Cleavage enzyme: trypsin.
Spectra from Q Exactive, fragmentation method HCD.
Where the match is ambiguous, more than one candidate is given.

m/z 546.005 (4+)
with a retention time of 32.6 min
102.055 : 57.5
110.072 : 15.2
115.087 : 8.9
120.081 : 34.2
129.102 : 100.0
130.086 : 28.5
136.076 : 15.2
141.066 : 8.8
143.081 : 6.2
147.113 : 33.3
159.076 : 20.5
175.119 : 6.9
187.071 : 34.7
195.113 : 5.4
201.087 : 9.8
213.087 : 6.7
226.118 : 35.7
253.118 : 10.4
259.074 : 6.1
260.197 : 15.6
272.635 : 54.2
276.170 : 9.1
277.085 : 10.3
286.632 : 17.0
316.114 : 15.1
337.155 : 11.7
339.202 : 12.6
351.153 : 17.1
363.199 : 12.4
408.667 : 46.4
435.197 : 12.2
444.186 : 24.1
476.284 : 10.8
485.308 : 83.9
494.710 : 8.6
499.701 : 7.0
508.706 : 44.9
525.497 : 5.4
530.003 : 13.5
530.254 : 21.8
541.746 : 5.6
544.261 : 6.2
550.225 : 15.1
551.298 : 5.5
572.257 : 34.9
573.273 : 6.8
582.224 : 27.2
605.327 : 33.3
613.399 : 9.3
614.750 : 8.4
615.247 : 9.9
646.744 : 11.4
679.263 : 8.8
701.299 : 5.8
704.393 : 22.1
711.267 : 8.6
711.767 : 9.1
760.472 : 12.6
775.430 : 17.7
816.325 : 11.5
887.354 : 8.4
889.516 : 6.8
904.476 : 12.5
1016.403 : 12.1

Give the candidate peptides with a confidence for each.
YRDHEDAEM[Oxidation]EEFKPQIK
Match confidence: 99%

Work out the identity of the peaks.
{"102.055": "immonium E", "110.072": "immonium H", "120.081": "immonium F", "129.102": "y1-18", "130.086": "y1-17", "136.076": "immonium Y", "147.113": "y1", "159.076": "DA-28 internal", "187.071": "DA internal", "201.087": "AE internal", "226.118": "PQ internal", "259.074": "EM[Oxidation]-18 internal", "260.197": "y2", "276.170": "FK internal", "277.085": "EM[Oxidation] internal", "286.632": "b4^2", "316.114": "EDA internal", "339.202": "PQI internal", "351.153": "b5^2", "408.667": "b6^2", "435.197": "b3", "444.186": "b7^2", "485.308": "y4", "499.701": "b8-18^2", "508.706": "b8^2", "530.003": "parent-64^4", "530.254": "parent-64^4 isotope", "541.746": "parent-17^4", "544.261": "a4", "572.257": "b4", "582.224": "b9^2", "613.399": "y5", "646.744": "b10^2", "701.299": "b5", "711.267": "b11^2", "711.767": "b11^2 isotope", "760.472": "y6", "816.325": "b6", "889.516": "y7", "1016.403": "b8"}

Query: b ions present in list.
b3, b4, b5, b6, b7, b8, b9, b10 and b11.

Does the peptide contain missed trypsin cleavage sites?
The peptide has 1, after R2.